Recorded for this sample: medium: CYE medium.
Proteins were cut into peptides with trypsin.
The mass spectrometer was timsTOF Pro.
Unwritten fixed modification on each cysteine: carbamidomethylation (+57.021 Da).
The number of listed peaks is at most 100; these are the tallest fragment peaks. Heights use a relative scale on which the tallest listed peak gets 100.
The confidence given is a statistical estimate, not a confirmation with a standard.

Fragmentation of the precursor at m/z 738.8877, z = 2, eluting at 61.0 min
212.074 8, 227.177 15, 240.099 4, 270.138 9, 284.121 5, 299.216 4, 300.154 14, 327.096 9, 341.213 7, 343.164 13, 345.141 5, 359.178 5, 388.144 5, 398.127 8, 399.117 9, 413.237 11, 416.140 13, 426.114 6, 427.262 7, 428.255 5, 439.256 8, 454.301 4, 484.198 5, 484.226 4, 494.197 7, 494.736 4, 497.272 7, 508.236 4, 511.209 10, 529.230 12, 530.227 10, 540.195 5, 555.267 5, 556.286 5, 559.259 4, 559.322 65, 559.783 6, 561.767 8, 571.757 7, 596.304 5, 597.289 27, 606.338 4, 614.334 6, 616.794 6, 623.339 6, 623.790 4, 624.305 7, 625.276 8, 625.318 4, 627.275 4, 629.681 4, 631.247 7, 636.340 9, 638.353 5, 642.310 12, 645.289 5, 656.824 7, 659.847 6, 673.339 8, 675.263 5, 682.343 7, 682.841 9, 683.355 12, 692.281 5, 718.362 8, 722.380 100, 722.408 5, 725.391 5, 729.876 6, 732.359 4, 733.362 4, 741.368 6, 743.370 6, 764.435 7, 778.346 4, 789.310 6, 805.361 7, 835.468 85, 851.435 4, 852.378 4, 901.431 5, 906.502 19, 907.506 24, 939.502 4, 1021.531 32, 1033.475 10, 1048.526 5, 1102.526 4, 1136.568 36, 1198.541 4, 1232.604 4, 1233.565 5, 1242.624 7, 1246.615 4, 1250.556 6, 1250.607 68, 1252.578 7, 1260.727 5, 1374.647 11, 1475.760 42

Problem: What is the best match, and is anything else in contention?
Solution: LLNDDALYNNLAK
Reliability: high, 99%
Alternatives: none

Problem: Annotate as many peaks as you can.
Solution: y5 = 559.322 | y6 = 722.380 | y7 = 835.468 | y8 = 906.502 | y9 = 1021.531 | y10 = 1136.568 | y11 = 1250.607 | y12(2+) = 682.343 | b2 = 227.177 | b3 = 341.213 | b6 = 642.310 | y4-NH3 = 428.255 | y10-H2O(2+) = 559.783 | y11-H2O = 1232.604 | y11-NH3 = 1233.565 | y11-H2O(2+) = 616.794 | y12-H2O(2+) = 673.339 | b6-H2O = 624.305 | b6-NH3 = 625.276 | b8-NH3 = 901.431 | b11-NH3 = 1242.624 | precursor-H2O(2+) = 729.876 | internal-DAL = 300.154 | internal-LND = 343.164 | internal-NDDA = 416.140 | y12(2+) M+1 = 682.841

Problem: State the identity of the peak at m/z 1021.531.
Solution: m/z 1021.531 is due to y9, that is, the last 9 residues (DALYNNLAK), charge 1+.